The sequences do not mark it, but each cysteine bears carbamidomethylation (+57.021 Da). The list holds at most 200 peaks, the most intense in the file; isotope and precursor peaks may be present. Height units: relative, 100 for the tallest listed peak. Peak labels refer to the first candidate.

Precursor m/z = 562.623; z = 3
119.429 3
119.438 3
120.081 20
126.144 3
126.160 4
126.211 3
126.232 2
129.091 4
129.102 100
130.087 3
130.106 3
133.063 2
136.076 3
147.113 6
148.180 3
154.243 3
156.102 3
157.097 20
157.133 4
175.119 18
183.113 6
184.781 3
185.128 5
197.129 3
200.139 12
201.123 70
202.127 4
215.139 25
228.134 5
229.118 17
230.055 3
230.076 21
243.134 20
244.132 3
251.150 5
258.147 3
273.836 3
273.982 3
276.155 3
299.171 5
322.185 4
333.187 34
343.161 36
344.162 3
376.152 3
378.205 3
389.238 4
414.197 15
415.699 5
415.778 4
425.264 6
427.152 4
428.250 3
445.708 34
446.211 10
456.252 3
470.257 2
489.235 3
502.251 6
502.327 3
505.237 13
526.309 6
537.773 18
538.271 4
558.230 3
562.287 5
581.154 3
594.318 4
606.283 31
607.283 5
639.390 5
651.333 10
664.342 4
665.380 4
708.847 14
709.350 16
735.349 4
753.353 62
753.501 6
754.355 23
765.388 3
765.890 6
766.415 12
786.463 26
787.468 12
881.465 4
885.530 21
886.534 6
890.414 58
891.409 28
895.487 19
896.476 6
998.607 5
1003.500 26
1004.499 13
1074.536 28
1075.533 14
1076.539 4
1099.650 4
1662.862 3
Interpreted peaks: y1 (175.119), y3 (333.187), y5 (505.237), y6 (606.283), y7 (753.353), y8 (890.414), y8++ (445.708), y9 (1003.500), y9++ (502.251), y10 (1074.536), y10++ (537.773), y11++ (594.318), y12++ (651.333), y13++ (708.847), y14++ (765.388), b2 (157.097), y7-H2O (735.349), a2 (129.102), IA-CO internal (157.133), IA internal (185.128), NI-CO internal (200.139), LD-CO internal (201.123), NI internal (228.134), LD internal (229.118), DN internal (230.076), LH internal (251.150), NIA internal (299.171), ALH internal (322.185), LDN internal (343.161), DNIA internal (414.197), immonium F (120.081), a2 13C (130.106), LD-CO internal 13C (202.127), LDN internal 13C (344.162), y8++ 13C (446.211), y10++ 13C (538.271), y6 13C (607.283), y13++ 13C (709.350), y7 13C (754.355), y14++ 13C (765.890), y8 13C (891.409), y9 13C (1004.499), y10 13C (1075.533), y10 13C2 (1076.539)
Match: GVLDNIALHFTGDASR
Confidence: good
Calculated mass: 1684.8533 Da; Explained intensity: 73%; Bonds covered: 12 of 15; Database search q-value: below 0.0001; Protein's organism: Drosophila melanogaster; Observed mass: 1684.847 Da; Order not fixed by the main ion series: G1-V2, G12-D13, A14-S15

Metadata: Sample from Drosophila melanogaster. Experimental condition: material: flight muscle. Proteolytic enzyme: trypsin. Fragmentation was carried out by HCD, with Q Exactive HF as the instrument.